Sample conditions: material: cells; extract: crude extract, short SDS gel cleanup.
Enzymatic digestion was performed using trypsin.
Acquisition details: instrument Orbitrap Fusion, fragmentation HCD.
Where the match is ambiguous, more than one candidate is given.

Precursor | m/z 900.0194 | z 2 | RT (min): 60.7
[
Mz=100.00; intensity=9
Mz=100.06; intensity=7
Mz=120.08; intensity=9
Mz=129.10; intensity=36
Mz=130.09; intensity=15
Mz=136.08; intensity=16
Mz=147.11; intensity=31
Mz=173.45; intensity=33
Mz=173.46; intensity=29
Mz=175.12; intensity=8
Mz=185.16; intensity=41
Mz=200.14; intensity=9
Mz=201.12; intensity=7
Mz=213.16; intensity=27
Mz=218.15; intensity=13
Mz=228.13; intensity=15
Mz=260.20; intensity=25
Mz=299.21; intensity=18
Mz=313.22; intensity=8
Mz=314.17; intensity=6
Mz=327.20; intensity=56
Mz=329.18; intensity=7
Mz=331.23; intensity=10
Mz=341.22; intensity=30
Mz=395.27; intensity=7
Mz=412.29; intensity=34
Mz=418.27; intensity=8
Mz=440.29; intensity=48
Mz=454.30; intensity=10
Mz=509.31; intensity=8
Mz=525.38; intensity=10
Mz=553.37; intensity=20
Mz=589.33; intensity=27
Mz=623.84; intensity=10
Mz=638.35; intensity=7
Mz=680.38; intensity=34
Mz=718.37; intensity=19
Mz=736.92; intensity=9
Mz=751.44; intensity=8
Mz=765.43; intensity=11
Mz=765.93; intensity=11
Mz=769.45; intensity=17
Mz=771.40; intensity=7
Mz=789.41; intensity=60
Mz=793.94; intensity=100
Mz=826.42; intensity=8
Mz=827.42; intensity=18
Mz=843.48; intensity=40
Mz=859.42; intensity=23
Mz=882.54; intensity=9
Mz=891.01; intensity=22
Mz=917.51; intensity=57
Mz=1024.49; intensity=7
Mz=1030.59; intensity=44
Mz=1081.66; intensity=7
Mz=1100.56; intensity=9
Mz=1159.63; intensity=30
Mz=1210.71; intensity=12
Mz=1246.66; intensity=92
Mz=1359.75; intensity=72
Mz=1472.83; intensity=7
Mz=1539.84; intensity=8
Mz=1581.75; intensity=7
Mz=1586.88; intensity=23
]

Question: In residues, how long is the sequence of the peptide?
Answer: The peptide is 18 residues long.

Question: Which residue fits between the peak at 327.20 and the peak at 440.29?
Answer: Taking the difference yields 113.09, in agreement with leucine or isoleucine (L/I), residue mass 113.08.

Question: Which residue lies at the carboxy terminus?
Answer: Lysine [K].

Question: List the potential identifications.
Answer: {"IVGGILSEIKAEGNSALK": "very strong, 99%"}

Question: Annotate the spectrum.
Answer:
* 147.11 = y1+
* 260.20 = y2+
* 331.23 = y3+
* 418.27 = y4+
* 589.33 = y6+
* 718.37 = y7+
* 789.41 = y8+
* 917.51 = y9+
* 1030.59 = y10+
* 1159.63 = y11+
* 1246.66 = y12+
* 623.84 = y12++
* 1359.75 = y13+
* 680.38 = y13++
* 1472.83 = y14+
* 736.92 = y14++
* 765.43 = y15++
* 1586.88 = y16+
* 793.94 = y16++
* 843.48 = y17++
* 213.16 = b2+
* 327.20 = b4+
* 440.29 = b5+
* 553.37 = b6+
* 769.45 = b8+
* 882.54 = b9+
* 1081.66 = b11+
* 1210.71 = b12+
* 1539.84 = b16+
* 129.10 = y1-H2O+
* 130.09 = y1-NH3+
* 313.22 = y3-H2O+
* 771.40 = y8-H2O+
* 751.44 = b8-H2O+
* 185.16 = a2+
* 299.21 = a4+
* 412.29 = a5+
* 525.38 = a6+
* 891.01 = precursor-H2O++
* 200.14 = internal-KA
* 201.12 = internal-LS
* 228.13 = internal-GGI
* 329.18 = internal-KAE
* 341.22 = internal-GGIL
* 765.93 = y15++ 13C

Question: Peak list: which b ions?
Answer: b2, b4, b5, b6, b8, b9, b11, b12 and b16.